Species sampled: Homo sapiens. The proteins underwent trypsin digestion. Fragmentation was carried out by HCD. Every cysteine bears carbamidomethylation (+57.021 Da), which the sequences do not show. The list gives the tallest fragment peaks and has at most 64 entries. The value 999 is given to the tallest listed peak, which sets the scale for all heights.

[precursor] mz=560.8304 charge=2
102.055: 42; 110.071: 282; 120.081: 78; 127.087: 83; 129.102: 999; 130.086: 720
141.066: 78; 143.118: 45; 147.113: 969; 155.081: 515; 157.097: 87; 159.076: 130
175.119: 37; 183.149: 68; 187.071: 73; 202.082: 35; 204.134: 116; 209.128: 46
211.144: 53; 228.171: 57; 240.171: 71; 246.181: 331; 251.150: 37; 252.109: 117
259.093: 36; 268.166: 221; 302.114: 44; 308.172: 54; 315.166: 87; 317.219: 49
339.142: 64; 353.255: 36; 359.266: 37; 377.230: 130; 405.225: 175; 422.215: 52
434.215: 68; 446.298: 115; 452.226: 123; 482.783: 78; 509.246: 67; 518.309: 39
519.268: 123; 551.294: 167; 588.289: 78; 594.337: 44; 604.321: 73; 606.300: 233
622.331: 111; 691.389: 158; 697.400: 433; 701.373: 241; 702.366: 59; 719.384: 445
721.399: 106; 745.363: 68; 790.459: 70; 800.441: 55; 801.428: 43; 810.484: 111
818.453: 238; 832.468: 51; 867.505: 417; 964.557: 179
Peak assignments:
- 110.071: immonium H
- 127.087: int PG-28
- 129.102: a1
- 130.086: y1-17
- 147.113: y1
- 155.081: int PG
- 157.097: b1
- 202.082: int NS
- 228.171: y2-18
- 246.181: y2
- 251.150: int LH
- 252.109: int HN
- 268.166: int PGL
- 308.172: int GLH
- 315.166: int NSL
- 339.142: int HNS
- 359.266: y3
- 405.225: int PGLH
- 422.215: int GLHN
- 446.298: y4
- 452.226: int LHNS
- 482.783: y9^2
- 519.268: int PGLHN
- 606.300: int PGLHNS
- 697.400: y6
- 745.363: b7-17
- 810.484: y7
- 867.505: y8
- 964.557: y9
Candidates, best first:
- [+43.0058]-LPGLHNSLVK - 0.99
Modified residues: carbamylation on the N-terminus; Monoisotopic mass: 1119.6400 Da; Mass error: +5.5 ppm; Explained intensity: 68%; Bond coverage: 8 of 9; Protein: von Willebrand factor (VWF, P04275); Location: 448-457; Protein's organism: Homo sapiens; Measured neutral mass: 1119.646 Da; Order not fixed by the main ion series: H5-N6